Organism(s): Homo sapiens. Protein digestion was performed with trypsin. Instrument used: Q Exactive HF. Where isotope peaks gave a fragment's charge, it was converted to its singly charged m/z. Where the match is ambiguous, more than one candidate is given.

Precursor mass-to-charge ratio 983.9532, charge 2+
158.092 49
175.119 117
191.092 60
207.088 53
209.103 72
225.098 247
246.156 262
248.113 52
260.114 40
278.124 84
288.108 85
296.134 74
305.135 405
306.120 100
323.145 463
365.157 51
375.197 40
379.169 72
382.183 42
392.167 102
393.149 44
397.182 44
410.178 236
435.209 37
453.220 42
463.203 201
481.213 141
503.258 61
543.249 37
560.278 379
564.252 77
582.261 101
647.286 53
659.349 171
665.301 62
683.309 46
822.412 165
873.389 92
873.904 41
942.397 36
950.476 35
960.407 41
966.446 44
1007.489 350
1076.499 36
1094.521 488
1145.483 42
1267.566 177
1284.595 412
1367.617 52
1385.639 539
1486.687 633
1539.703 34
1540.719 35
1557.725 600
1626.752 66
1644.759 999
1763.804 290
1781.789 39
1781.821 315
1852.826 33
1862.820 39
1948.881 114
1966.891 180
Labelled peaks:
175.119  y1+ +R
246.156  y2+ +A
375.197  y3+ +E
503.258  y5+ +GA
560.278  y6+ +G
659.349  y7+ +V
822.412  y8+ +Y
950.476  y9+ +Q
1007.489  y10+ +G
1094.521  y11+ +S
1284.595  y12+ +W(kyn)
1385.639  y13+ +T
1486.687  y14+ +T
1557.725  y15+ +A
1644.759  y16+ +S
1781.821  y17+ +H
323.145  b3+ +NAH
410.178  b4+ +S
481.213  b5+ +A
582.261  b6+ +T
683.309  b7+ +T
873.389  b8+ +W(kyn)
960.407  b9+ +S
1145.483  b11+ +GQ
543.249  y6-NH3+
1076.499  y11-H2O+
1267.566  y12-NH3+
1367.617  y13-H2O+
1539.703  y15-H2O+
1540.719  y15-NH3+
1626.752  y16-H2O+
1763.804  y17-H2O+
305.135  b3-H2O+
306.120  b3-NH3+
392.167  b4-H2O+
393.149  b4-NH3+
463.203  b5-H2O+
564.252  b6-H2O+
665.301  b7-H2O+
942.397  b9-H2O+
158.092  a2+
382.183  a4+
453.220  a5+
1966.891  prec+
207.088  internal HS-H2O
209.103  internal AH
225.098  internal HS
278.124  internal AHS-H2O
296.134  internal AHS
397.182  internal HSAT
Peptide call: NAHSATTW(kyn)SGQYVGGAEAR
Reliability: 0.90
Modified residues: oxidation to kynurenine on W8; Formula: C82H123N27O30; Intensity explained: 92%; Backbone bonds with an ion: 16 of 18; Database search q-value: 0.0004; Neutral mass: 1965.892 Da; Order taken from the database: N1-A2, G15-A16